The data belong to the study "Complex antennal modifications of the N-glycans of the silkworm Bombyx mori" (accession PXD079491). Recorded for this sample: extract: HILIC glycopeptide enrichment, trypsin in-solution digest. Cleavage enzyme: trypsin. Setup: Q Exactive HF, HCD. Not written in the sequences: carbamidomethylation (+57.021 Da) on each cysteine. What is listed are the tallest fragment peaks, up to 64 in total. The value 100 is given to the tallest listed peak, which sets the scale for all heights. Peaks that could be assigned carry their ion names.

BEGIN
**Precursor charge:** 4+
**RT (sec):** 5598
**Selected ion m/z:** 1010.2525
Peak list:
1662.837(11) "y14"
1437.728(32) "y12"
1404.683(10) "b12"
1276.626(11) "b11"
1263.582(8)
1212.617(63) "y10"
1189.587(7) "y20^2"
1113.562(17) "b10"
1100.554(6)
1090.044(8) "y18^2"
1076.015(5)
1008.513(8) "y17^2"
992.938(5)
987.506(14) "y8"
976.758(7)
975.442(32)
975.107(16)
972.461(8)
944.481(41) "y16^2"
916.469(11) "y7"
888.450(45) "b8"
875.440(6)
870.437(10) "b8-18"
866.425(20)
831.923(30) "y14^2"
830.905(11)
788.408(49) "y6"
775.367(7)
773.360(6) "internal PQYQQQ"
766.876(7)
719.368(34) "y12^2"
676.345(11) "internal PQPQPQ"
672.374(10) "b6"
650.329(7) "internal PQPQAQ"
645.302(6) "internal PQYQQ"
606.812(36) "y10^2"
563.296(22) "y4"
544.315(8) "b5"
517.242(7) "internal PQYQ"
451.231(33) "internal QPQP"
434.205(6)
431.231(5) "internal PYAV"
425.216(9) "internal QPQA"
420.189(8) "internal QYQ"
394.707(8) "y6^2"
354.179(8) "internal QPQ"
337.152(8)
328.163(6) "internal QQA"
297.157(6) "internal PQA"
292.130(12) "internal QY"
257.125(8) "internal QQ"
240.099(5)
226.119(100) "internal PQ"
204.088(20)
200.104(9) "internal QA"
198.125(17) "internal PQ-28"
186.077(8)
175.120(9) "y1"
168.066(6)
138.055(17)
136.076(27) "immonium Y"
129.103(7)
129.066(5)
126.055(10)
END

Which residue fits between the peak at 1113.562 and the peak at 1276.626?
Between the peaks lies a gap of 163.064, matching tyrosine (Y), for which the residue mass is 163.063.

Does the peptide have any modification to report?
No, none.

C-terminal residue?
Arginine (R).

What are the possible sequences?
IPYAVQSEPQYQQQAQYQPQPQPQPQAQPQPQYR
P(correct): 98%